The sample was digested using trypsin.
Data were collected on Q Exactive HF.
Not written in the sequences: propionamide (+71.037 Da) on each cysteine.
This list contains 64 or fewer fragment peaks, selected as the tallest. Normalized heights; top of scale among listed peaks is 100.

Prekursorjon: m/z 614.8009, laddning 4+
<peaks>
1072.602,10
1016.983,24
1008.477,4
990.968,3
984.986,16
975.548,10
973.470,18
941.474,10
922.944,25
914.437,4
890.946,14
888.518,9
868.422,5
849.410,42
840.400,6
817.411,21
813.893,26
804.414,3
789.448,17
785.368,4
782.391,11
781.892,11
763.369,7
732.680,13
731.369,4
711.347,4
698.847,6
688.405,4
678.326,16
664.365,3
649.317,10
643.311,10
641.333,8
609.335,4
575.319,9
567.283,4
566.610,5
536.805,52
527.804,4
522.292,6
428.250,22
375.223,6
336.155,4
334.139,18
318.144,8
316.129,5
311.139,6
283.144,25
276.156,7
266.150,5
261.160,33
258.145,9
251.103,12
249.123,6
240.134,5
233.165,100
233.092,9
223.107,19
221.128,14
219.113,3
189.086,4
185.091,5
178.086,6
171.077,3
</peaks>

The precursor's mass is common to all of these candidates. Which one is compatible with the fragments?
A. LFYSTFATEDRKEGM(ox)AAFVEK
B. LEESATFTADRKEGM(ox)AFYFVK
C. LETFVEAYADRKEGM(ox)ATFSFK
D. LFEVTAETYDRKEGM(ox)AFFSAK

LFYSTFATEDRKEGM(ox)AAFVEK, labeled A.

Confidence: 99%
Assignments: 276.156 y2; 375.223 y3; 522.292 y4; 664.365 y6; 868.422 y8; 641.333 y11++; 698.847 y12++; 763.369 y13++; 813.893 y14++; 849.410 y15++; 566.610 y15+++; 922.944 y16++; 973.470 y17++; 649.317 y17+++; 1016.983 y18++; 678.326 y18+++; 732.680 y19+++; 261.160 b2; 258.145 y2-H2O; 575.319 y5-H2O; 609.335 y11-CH4SO++; 731.369 y13-CH4SO++; 781.892 y14-CH4SO++; 817.411 y15-CH4SO++; 840.400 y15-H2O++; 890.946 y16-CH4SO++; 914.437 y16-NH3++; 941.474 y17-CH4SO++; 984.986 y18-CH4SO++; 1008.477 y18-NH3++; 233.165 a2; 171.077 internal-ST-H2O; 189.086 internal-ST; 219.113 internal-FA; 221.128 internal-TF-CO; 223.107 internal-YS-CO; 233.092 internal-YS-H2O; 249.123 internal-TF; 251.103 internal-YS; 283.144 internal-FY-CO; 311.139 internal-FY; 318.144 internal-STF-H2O; 336.155 internal-STF; 782.391 y14-CH4SO++ iso1